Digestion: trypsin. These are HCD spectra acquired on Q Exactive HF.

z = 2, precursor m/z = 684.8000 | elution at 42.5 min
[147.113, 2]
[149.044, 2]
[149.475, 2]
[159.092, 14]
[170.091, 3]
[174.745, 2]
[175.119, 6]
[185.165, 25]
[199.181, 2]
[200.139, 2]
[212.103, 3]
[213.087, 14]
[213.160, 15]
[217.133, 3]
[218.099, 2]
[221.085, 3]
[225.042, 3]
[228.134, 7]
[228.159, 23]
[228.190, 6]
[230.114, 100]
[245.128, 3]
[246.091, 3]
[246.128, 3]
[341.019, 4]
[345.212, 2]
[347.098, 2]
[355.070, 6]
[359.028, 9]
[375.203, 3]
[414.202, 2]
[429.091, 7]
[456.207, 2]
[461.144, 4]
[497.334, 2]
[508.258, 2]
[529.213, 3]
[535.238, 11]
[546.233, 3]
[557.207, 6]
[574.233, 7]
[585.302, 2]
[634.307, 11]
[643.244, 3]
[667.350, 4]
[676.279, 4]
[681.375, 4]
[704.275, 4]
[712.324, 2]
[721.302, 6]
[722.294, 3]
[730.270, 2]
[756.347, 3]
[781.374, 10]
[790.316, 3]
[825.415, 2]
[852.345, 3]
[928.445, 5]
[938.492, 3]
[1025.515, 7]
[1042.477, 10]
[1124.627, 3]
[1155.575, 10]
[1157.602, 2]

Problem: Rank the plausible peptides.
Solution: C(+57.02)GENLFMSSIPN, probability 0.99

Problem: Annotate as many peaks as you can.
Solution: {"y2-H2O": 212.10, "y2-NH3": 213.09, "y2": 230.11, "b3": 347.10, "internal NLF": 375.20, "internal GENL": 414.20, "b4": 461.14, "a5": 546.23, "b5-NH3": 557.21, "b5": 574.23, "parent-NH3^2": 676.28, "b6-NH3": 704.28, "b6": 721.30, "b7": 852.35}

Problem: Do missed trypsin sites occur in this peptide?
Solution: It has none.

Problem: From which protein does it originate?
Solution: Cysteine-rich secretory protein 3 (CRISP3, O19010), residues 96 to 107; it is shared, with other genes numbering 1.

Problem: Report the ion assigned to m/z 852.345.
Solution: m/z: 852.345 | Ion: b7 | Description: the first 7 residues (CGENLFM), charge 1+

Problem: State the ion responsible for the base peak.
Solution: m/z 230.114, ion y2, the last 2 residues (PN), charge 1+.